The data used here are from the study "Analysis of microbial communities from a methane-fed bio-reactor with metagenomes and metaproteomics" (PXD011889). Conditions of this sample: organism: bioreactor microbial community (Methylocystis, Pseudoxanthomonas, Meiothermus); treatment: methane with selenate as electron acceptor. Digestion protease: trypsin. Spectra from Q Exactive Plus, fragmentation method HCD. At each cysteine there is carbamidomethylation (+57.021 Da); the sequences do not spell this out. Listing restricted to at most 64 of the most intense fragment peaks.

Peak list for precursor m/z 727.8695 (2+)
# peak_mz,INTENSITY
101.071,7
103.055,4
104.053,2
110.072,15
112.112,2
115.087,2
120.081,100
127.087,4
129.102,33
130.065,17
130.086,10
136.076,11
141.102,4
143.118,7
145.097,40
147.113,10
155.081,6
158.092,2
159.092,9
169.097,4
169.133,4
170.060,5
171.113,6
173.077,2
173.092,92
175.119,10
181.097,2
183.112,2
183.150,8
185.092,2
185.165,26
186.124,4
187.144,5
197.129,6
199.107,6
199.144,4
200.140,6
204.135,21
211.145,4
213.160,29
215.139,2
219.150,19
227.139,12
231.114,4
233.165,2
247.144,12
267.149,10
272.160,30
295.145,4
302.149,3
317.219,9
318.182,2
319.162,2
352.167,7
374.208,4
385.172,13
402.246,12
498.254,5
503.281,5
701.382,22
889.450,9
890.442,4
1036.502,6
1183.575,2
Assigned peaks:
| m/z | ion |
|---|---|
| 147.113 | y1 +K |
| 204.135 | y2 +G |
| 317.219 | y3 +I |
| 503.281 | y5 +GQ(+0.98) |
| 701.382 | y7 +PT |
| 889.450 | y9 +GM |
| 1036.502 | y10 +F |
| 1183.575 | y11 +F |
| 173.092 | b2 +TA |
| 272.160 | b3 +V |
| 129.102 | y1-H2O |
| 130.086 | y1-NH3 |
| 186.124 | y2-H2O |
| 155.081 | b2-H2O |
| 145.097 | a2 |
| 143.118 | int. AV-CO |
| 171.113 | int. AV |
| 181.097 | int. PT-H2O |
| 199.107 | int. PT |
| 219.150 | int. VF-CO |
| 247.144 | int. VF |
| 267.149 | int. FF-CO |
| 295.145 | int. FF |
| 318.182 | int. AVF |
| 352.167 | int. FFG |
| 385.172 | int. PTGQ(+0.98) |
| 498.254 | int. PTGQ(+0.98)I |
| 104.053 | Imm-M |
| 120.081 | Imm-F |
Assignment: TAVFFGMPTGQ(+0.98)IGK, strong
Mods: deamidation on Q11 | Elemental formula: C67H103N15O19S | Calculated monoisotopic mass: 1453.7275 Da | Intensity explained: 67% | Bond coverage: 9 of 13 | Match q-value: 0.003 | Protein: Heme-binding protein (EHO51_14035, A0A3G8M790) | Measured neutral mass: 1453.724 Da